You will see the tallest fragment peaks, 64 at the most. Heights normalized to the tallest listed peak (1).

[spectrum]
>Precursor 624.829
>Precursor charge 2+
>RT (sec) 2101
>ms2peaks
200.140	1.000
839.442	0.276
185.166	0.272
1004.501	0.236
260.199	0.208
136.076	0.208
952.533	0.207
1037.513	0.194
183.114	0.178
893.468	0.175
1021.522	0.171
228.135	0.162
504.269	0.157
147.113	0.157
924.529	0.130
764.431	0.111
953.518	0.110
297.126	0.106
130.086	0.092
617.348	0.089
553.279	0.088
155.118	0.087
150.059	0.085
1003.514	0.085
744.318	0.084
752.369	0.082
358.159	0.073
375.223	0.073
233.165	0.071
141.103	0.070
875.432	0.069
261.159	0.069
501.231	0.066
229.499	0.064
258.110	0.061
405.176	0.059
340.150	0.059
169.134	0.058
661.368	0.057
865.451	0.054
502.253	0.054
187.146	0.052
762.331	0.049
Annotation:
  147.113 y1 +K
  260.199 y2 +I
  375.223 y3 +D
  504.269 y4 +E
  617.348 y5 +I
  764.431 y6 +F
  893.468 y7 +E
  1021.522 y8 +Q
  228.135 b2 +NI
  130.086 y1-NH3
  1003.514 y8-H2O
  1004.501 y8-NH3
  502.253 y8-H2O^2
  200.140 a2
  233.165 internal FI-CO
  258.110 internal QE
  261.159 internal FI
  340.150 internal IED-H2O
  358.159 internal IED
  405.176 internal QEF
Assignment: NIQEFIEDIK
Certainty: 0.99
Also possible: none
Intensity explained: 54% | Backbone bonds with an ion: 8 of 9 | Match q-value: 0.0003 | Precursor neutral mass: 1247.643 Da | Termini: one end was not made by the enzyme | Order not shown by the fragments: N1-I2

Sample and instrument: Experimental condition: organism: Plasmodium falciparum; strain: NF54; extract: streptavidin pull-down of biotinylated proteins; method: nanoLC-MS/MS Orbitrap Exploris 480 DDA positive mode. Peptides were generated by digestion with trypsin. Spectra were acquired by HCD fragmentation.